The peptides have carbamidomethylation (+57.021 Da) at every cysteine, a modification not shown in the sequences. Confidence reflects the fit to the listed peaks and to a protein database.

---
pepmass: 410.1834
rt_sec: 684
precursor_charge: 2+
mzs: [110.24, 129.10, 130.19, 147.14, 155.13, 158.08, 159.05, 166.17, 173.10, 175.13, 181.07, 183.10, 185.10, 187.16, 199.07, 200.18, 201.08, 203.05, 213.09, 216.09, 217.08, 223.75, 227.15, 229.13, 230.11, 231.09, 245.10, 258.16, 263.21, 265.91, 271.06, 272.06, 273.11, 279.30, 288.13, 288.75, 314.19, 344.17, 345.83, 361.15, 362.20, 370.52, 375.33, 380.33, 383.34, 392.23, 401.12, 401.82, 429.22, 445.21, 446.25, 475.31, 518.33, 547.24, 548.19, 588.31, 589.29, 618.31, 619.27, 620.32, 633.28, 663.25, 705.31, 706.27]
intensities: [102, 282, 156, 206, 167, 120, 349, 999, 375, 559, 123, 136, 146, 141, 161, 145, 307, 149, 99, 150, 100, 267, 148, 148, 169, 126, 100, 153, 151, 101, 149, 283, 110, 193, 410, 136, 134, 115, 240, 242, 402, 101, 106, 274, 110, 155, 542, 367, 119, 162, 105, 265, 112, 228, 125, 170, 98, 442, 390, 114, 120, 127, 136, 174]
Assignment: EASGGDQR
Chance of being right: 70%
Also possible: PSCGGWR 25%
Measured neutral mass: 818.352 Da
Identified fragments (best match): 175.13 [y(1)] | 401.12 [precursor-H2O++] | 288.13 [b(3)] | 619.27 [y(6)] | 173.10 [a(2)] | 201.08 [b(2)] | 475.31 [y(4)] | 345.83 [y(7)++] | 183.10 [b(2)-H2O] | 158.08 [y(1)-NH3] | 620.32 [y(6) iso1]

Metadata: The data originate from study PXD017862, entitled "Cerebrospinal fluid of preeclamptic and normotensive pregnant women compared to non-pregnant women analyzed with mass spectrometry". Source species: Homo sapiens. Cleaved with trypsin. The measurements were made on Orbitrap Fusion Lumos. MS2 resolution: low (0.5 m/z tolerance).